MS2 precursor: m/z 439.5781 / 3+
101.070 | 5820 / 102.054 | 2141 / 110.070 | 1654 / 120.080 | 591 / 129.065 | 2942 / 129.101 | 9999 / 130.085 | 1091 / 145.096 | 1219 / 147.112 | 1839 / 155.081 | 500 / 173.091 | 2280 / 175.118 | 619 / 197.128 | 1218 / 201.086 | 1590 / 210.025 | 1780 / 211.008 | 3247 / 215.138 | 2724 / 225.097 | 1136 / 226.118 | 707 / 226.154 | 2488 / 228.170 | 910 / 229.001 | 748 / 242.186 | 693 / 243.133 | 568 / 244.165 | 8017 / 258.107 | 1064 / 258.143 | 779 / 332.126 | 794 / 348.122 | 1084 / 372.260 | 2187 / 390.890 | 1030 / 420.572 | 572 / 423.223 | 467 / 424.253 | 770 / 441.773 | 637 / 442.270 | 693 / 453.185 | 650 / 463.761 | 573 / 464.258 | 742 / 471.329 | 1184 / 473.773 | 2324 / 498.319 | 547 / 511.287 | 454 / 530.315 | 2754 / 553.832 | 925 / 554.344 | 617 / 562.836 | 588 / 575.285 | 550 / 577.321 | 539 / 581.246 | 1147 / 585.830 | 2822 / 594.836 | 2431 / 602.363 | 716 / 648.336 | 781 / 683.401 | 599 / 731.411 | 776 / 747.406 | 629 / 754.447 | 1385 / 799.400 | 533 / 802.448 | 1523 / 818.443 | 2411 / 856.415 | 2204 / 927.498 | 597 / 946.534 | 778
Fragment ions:
a2+ 101.070
imm. E 102.054
b2+ 129.065
y1-H2O+ 129.101
y1-NH3+ 130.085
y1+ 147.112
y2-H2O+ 226.154
y2+ 244.165
b3+ 258.107
int AEM[Oxidation] 348.122
y3+ 372.260
y11+++ 420.572
y8-CH4SO++ 441.773
y8-CH4SO++ 13C 442.270
y4+ 471.329
y8++ 473.773
y9-CH4SO++ 498.319
y9++ 530.315
y10-CH4SO++ 562.836
y10-H2O++ 585.830
y10++ 594.836
y6+ 747.406
y7-CH4SO+ 754.447
y7+ 818.443
y8+ 946.534
What it could be:
1) GAELKAEM[Oxidation]VKPK [99%]
PTMs: oxidation on M8
Molecular formula: C57H101N15O18S
Precursor mass error: -3.4 ppm
Intensity explained: 59%
Bonds covered: 10 of 11
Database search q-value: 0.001
Protein's organism: Methanococcus maripaludis
Measured neutral mass: 1315.712 Da

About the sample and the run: The biological material was derived from Methanococcus maripaludis. The sample: material: Strep-Tactin affinity-purified protein complexes. Enzyme used for proteolysis: trypsin. Instrument of acquisition: Orbitrap Fusion Lumos.